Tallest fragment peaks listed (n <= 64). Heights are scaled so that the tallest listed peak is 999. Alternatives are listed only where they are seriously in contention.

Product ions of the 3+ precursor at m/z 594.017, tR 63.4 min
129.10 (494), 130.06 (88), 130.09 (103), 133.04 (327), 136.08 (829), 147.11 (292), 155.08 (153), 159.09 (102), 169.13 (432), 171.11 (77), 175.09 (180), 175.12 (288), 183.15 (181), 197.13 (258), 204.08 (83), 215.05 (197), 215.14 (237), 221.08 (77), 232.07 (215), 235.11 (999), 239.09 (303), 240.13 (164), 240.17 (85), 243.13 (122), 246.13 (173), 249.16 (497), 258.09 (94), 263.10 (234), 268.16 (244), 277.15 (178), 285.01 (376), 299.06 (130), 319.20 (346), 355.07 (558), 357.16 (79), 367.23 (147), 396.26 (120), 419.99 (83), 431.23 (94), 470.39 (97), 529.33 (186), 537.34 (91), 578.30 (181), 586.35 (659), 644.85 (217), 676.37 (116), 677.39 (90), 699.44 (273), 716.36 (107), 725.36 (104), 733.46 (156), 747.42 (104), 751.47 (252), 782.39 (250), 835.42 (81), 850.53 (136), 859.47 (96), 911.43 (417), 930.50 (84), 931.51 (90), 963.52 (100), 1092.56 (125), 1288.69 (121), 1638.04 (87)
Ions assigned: 147.11 = y1; 319.20 = y3; 529.33 = y5; 586.35 = y6; 699.44 = y7; 859.47 = y8; 930.50 = y9; 243.13 = b2; 751.47 = b7; 850.53 = b8; 129.10 = y1-H2O; 130.09 = y1-NH3; 733.46 = b7-H2O; 367.23 = b7-H2O++; 215.14 = a2; 268.16 = int PVA; 396.26 = int KPVA; 133.04 = immonium C(cam)
Best match: ELLKPVAVAC[Carbamidomethyl]IGPITAK (confidence 99%)
Mods: carbamidomethylation on C10
Theoretical neutral mass: 1779.0328 Da
Intensity explained: 31%
Backbone bonds with an ion: 9 of 16
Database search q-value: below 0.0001
Protein: uroporphyrinogen-III C-methyltransferase (hemD, A0A0K2GBE6)
Residues: 464-480
Measured neutral mass: 1779.029 Da

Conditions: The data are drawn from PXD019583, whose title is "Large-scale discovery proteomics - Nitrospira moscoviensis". This sample is of Nitrospira moscoviensis origin. The sample: run type: fraction series; strain: M-1; genome: NZ_CP011801.1; material: cells; medium: NOB mineral salts medium with nitrite; setting: membrane bioreactor, steady state; extract: soluble protein fraction, high pH reversed-phase fractionated; fraction: high pH fraction 8. The peptides come from proteins digested with trypsin. Data were collected on Q Exactive.